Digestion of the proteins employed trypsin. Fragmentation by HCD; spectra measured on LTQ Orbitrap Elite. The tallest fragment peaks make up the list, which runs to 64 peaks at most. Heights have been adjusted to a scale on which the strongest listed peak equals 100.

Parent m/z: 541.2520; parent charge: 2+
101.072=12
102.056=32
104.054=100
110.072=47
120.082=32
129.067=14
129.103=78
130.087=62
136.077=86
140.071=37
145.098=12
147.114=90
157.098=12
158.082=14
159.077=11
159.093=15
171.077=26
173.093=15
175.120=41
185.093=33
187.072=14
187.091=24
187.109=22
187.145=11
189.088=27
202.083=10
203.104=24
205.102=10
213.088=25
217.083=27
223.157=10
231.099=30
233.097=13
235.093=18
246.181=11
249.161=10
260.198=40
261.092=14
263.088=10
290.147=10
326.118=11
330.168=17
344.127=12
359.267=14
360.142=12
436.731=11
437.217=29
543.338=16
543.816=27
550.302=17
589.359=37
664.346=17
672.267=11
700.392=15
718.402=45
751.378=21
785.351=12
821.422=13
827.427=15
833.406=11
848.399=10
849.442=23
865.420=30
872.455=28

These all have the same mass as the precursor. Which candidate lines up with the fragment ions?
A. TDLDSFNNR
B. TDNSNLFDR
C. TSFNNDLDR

Option B: TDNSNLFDR.

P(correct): 99%
Fragment ions: 175.120 (y1+), 290.147 (y2+), 437.217 (y3+), 550.302 (y4+), 664.346 (y5+), 751.378 (y6+), 865.420 (y7+), 217.083 (b2+), 848.399 (y7-NH3+), 189.088 (a2+), 120.082 (imm(F))
Apparently also in the isolation window: ETMETEVIK (2+), giving 147.114 (y1+), 231.099 (b2+), 260.198 (y2+), 359.267 (y3+), 589.359 (y5+), 718.402 (y6+), 849.442 (y7+)